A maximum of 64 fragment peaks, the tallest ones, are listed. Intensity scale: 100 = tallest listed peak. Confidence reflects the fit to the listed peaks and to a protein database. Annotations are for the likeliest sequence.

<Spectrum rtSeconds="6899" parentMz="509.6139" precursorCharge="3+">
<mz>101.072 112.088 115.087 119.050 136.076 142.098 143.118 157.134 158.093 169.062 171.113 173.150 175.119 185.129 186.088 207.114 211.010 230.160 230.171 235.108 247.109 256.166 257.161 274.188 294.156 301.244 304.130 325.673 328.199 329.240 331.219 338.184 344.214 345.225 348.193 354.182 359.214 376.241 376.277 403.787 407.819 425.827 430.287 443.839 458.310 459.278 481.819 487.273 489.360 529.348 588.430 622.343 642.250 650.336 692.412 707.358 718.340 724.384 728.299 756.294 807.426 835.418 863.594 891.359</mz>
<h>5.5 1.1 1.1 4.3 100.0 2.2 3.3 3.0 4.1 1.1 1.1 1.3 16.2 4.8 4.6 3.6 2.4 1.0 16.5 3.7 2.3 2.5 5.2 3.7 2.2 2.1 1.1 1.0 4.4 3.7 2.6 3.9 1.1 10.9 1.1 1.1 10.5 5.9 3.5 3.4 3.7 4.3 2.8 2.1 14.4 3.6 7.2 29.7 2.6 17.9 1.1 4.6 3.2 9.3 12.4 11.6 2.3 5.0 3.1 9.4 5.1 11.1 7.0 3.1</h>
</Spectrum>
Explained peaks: 175.119 [y1 +R], 274.188 [y2 +V], 345.225 [y3 +A], 458.310 [y4 +L], 529.348 [y5 +A], 692.412 [y6 +Y], 359.214 [b1 +(tmt)-E], 487.273 [b2 +Q], 650.336 [b3 +Y], 707.358 [b4 +G], 835.418 [b5 +Q], 158.093 [y1-NH3], 257.161 [y2-NH3], 328.199 [y3-NH3], 331.219 [a1], 459.278 [a2], 622.343 [a3], 807.426 [a5], 143.118 [int(AV-CO)], 157.134 [int(AL-CO)], 171.113 [int(AV)], 185.129 [int(AL)], 186.088 [int(GQ)], 207.114 [int(YA-CO)], 235.108 [int(YA)], 256.166 [int(ALA)], 348.193 [int(YAL)], 101.072 [immonium Q], 112.088 [immonium R-NH3], 136.076 [immonium Y], 230.171 [cleaved tag]
Candidate sequences: {"(tmt)-EQYGQYALAVR": "99%"}
Molecular formula: C66[13C]4H108N17[15N]O20 | Precursor error: +7.0 ppm | Backbone bonds with an ion: 10 of 10 | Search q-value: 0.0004 | From protein: Desmoglein-1 (DSG1, Q02413) | Stretches of unproven order: none

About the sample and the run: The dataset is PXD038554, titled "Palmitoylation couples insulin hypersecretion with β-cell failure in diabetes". The analysed material came from Mus musculus. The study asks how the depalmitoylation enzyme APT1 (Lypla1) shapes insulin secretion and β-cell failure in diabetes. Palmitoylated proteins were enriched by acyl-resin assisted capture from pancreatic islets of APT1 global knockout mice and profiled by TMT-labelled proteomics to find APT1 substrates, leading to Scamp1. Sample conditions: material: pancreatic islets; extract: acyl-RAC palmitoylated protein enrichment. Digestion of the proteins employed trypsin. Instrument for these spectra: Q Exactive HF.